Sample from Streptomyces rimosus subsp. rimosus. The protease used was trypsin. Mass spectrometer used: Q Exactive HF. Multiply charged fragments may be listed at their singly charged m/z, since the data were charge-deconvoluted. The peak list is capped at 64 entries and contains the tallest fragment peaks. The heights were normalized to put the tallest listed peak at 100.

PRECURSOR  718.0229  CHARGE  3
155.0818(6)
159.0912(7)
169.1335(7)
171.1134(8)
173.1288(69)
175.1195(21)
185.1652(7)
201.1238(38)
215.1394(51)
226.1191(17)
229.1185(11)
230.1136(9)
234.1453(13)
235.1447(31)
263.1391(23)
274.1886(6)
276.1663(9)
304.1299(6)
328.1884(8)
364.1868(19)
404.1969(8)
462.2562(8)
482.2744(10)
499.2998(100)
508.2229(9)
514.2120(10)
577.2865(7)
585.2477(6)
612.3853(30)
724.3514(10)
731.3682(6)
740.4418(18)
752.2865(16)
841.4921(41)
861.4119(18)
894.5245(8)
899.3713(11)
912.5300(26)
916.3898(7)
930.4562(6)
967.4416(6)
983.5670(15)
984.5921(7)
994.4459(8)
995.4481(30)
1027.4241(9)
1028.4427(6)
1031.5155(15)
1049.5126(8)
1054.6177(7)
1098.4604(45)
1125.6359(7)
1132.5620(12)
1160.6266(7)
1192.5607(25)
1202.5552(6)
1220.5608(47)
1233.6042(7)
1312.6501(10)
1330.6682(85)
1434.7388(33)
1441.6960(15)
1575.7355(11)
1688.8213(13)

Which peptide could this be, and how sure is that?
VGM(ox)GFEDFQAAAATQIPVQR
Estimated confidence: high
Other possibilities: none

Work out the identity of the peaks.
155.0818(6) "n/a"
159.0912(7) "n/a"
169.1335(7) "n/a"
171.1134(8) "n/a"
173.1288(69) "n/a"
175.1195(21) "y1"
185.1652(7) "n/a"
201.1238(38) "n/a"
215.1394(51) "n/a"
226.1191(17) "n/a"
229.1185(11) "n/a"
230.1136(9) "n/a"
234.1453(13) "n/a"
235.1447(31) "n/a"
263.1391(23) "n/a"
274.1886(6) "n/a"
276.1663(9) "n/a"
304.1299(6) "b3"
328.1884(8) "n/a"
364.1868(19) "n/a"
404.1969(8) "n/a"
462.2562(8) "n/a"
482.2744(10) "y4-NH3"
499.2998(100) "y4"
508.2229(9) "b5"
514.2120(10) "n/a"
577.2865(7) "n/a"
585.2477(6) "n/a"
612.3853(30) "y5"
724.3514(10) "n/a"
731.3682(6) "n/a"
740.4418(18) "y6"
752.2865(16) "b7"
841.4921(41) "y7"
861.4119(18) "n/a"
894.5245(8) "y8-H2O"
899.3713(11) "b8"
912.5300(26) "y8"
916.3898(7) "n/a"
930.4562(6) "n/a"
967.4416(6) "n/a"
983.5670(15) "y9"
984.5921(7) "n/a"
994.4459(8) "n/a"
995.4481(30) "n/a"
1027.4241(9) "b9"
1028.4427(6) "n/a"
1031.5155(15) "n/a"
1049.5126(8) "n/a"
1054.6177(7) "n/a"
1098.4604(45) "b10"
1125.6359(7) "y11"
1132.5620(12) "n/a"
1160.6266(7) "n/a"
1192.5607(25) "n/a"
1202.5552(6) "n/a"
1220.5608(47) "n/a"
1233.6042(7) "n/a"
1312.6501(10) "n/a"
1330.6682(85) "n/a"
1434.7388(33) "n/a"
1441.6960(15) "n/a"
1575.7355(11) "n/a"
1688.8213(13) "n/a"

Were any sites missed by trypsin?
No site was missed.